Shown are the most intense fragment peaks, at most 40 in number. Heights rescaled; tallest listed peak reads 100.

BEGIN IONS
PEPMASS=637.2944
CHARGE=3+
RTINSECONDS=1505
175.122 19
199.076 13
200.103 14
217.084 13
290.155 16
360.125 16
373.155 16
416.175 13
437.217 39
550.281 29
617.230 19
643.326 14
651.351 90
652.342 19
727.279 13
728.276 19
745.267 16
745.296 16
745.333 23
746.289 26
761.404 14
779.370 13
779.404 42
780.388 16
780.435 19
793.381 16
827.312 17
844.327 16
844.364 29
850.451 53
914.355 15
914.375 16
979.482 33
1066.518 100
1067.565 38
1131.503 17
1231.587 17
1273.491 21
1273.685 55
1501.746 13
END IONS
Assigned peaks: 175.12 y_1; 437.22 y_3; 651.35 y_5; 779.40 y_6; 850.45 y_7; 979.48 y_8; 1066.52 y_9; 200.10 b_2; 617.23 b_5; 745.30 b_6; 844.36 b_7; 761.40 y_6-H2O; 727.28 b_6-H2O; 728.28 b_6-NH3; 914.38 b_8-NH3; 217.08 internal SE; 416.18 internal SEAQ
Ranked matches:
#1 QAC(+57.02)EQQVSEAQTLFDR, high, 99%
Theoretical neutral mass: 1908.8636 Da; Error: -1.2 ppm; Matched intensity: 54%; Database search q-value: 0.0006; Protein match: BAR domain-containing protein (T265_09265, A0A075A5N2); Species: Opisthorchis viverrini

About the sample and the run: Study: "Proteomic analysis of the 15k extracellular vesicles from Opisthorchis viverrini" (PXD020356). The sample derives from Opisthorchis viverrini. Conditions of this sample: material: extracellular vesicles pelleting at 15,000 g (microvesicles); extract: EV cargo (luminal) proteins. Enzyme: trypsin. Acquisition was done on TripleTOF 6600.